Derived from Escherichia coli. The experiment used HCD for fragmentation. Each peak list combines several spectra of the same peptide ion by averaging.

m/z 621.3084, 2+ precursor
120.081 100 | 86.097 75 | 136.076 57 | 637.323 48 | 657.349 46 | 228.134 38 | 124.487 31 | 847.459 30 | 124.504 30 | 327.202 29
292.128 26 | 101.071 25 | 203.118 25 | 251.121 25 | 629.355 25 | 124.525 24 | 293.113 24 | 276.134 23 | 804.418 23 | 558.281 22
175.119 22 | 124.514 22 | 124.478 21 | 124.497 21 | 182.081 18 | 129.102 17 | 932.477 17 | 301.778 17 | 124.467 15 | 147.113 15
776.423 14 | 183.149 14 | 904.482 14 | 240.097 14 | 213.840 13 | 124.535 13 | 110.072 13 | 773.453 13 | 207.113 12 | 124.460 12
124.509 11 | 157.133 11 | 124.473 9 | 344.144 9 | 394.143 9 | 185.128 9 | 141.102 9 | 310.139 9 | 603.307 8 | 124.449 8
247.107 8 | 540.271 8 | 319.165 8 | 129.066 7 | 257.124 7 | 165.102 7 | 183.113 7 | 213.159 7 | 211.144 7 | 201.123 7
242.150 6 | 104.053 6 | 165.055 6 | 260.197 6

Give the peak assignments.
Imm-Q (101.071), Imm-M (104.053), Imm-F (120.081), Imm-Y (136.076), y1 (182.081), y2-H2O (292.128), y2-NH3 (293.113), y2 (310.139), b5-H2O (540.271), b5 (558.281), a6 (629.355), b6 (657.349), a7 (776.423), b7 (804.418), a8 (904.482), b8 (932.477)

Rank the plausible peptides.
- RNVGMVFQQY [99%]